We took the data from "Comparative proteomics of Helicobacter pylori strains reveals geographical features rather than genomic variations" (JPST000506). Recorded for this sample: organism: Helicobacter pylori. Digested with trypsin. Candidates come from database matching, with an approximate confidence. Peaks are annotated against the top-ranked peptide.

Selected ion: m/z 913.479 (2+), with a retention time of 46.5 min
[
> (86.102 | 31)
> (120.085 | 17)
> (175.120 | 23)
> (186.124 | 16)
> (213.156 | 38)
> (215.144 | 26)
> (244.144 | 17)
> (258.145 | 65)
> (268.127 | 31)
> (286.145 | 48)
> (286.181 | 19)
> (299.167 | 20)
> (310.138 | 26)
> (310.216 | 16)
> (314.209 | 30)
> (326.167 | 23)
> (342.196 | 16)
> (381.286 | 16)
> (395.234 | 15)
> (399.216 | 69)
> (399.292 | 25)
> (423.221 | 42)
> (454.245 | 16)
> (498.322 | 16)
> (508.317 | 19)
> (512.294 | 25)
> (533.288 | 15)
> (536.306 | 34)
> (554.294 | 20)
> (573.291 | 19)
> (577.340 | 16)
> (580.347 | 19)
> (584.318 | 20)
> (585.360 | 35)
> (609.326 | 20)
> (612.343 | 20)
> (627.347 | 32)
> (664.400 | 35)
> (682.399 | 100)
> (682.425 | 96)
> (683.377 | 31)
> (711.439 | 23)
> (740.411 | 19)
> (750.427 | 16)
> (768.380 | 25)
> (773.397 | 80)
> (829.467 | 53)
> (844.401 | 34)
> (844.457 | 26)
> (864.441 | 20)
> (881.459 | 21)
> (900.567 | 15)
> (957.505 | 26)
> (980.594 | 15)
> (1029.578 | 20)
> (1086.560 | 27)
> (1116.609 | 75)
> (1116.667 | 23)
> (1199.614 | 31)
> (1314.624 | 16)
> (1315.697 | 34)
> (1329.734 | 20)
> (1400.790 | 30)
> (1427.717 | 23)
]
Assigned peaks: y1 = 175.12, a2 = 258.15, b2-H2O = 268.13, b2 = 286.15, b3 = 399.22, b5-H2O = 609.33, b5 = 627.35, b6 = 740.41, y6 = 773.40, y8 = 957.51, y9 = 1086.56
Candidate sequences:
- [+57.0215]-DLLLDIEIAPC[+57.0215]EIVR (low)
- D[+57.0215]LLLDIEIAPC[+57.0215]EIVR (very low)
Neutral mass: 1824.943 Da